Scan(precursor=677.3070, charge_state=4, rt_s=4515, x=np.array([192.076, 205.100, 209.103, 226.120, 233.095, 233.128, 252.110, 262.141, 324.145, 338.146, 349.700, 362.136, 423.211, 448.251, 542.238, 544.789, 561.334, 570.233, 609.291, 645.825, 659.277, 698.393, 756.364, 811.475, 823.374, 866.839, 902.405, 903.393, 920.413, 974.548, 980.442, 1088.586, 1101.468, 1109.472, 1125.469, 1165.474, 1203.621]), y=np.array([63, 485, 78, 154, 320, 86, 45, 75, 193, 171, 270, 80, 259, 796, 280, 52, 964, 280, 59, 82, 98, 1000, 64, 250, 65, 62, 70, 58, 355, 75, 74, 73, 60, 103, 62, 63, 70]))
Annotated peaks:
y4 448.251
y5 561.334
y6 698.393
y6²⁺ 349.700
y7 811.475
y8 974.548
y9 1088.586
y9²⁺ 544.789
y10 1203.621
y11²⁺ 645.825
b2 233.095
b3 362.136
b5 570.233
b10 1165.474
b15²⁺ 866.839
b10-CH4SO 1101.468
a2 205.100
a5 542.238
int(AH) 209.103
int(HN) 252.110
int(EAH) 338.146
Possible sequences: {"TMEAHPYSTM[+15.9949]HNSN[+0.9840]NYLHLSVSR": 0.70, "TMEAHPYSTM[+15.9949]HNSNN[+0.9840]YLHLSVSR": 0.10, "TMEAHPYSTM[+15.9949]HN[+0.9840]SNNYLHLSVSR": 0.05, "TMEAHPYSTMH[+15.9949]NSN[+0.9840]NYLHLSVSR": 0.05}
Observed mass: 2705.199 Da

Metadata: The proteins underwent trypsin digestion. Instrument of acquisition: Q Exactive Plus.